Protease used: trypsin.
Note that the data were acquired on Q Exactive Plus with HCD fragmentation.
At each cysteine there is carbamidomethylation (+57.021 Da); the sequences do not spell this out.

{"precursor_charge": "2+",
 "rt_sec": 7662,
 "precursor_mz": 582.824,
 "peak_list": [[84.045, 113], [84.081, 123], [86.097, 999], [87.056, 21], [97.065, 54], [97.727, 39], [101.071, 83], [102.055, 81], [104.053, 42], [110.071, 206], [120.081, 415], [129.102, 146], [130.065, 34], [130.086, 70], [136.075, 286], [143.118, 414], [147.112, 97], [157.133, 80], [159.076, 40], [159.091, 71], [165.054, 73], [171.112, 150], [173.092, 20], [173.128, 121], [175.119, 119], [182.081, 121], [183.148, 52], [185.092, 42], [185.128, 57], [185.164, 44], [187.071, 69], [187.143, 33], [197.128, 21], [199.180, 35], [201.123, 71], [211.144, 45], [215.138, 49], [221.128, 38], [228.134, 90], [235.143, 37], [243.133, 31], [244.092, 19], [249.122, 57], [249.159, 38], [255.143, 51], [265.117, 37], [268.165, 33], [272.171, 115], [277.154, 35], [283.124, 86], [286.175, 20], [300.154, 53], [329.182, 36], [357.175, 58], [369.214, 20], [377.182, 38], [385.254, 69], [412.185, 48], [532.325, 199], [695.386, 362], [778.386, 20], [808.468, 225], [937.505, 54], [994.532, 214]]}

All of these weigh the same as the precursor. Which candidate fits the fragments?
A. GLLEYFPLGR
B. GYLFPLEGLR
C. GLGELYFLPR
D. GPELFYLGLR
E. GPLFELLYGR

It's C: GLGELYFLPR. Series b and y, matched ions: 3 for A, 1 for B, 11 for C, 1 for D and 2 for E.

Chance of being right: 99%
Peak identities: 175.119 [y1 +R], 272.171 [y2 +P], 385.254 [y3 +L], 532.325 [y4 +F], 695.386 [y5 +Y], 808.468 [y6 +L], 937.505 [y7 +E], 994.532 [y8 +G], 171.112 [b2 +GL], 228.134 [b3 +G], 357.175 [b4 +E], 255.143 [y2-NH3], 143.118 [a2], 329.182 [a4], 159.076 [GE-CO internal], 183.148 [LP-CO internal], 187.071 [GE internal], 211.144 [LP internal], 215.138 [EL-CO internal], 243.133 [EL internal], 249.159 [LY-CO internal], 277.154 [LY internal], 300.154 [LGE internal], 84.045 [imm(E-H2O)], 86.097 [imm(L/I)], 102.055 [imm(E)], 120.081 [imm(F)], 136.075 [imm(Y)]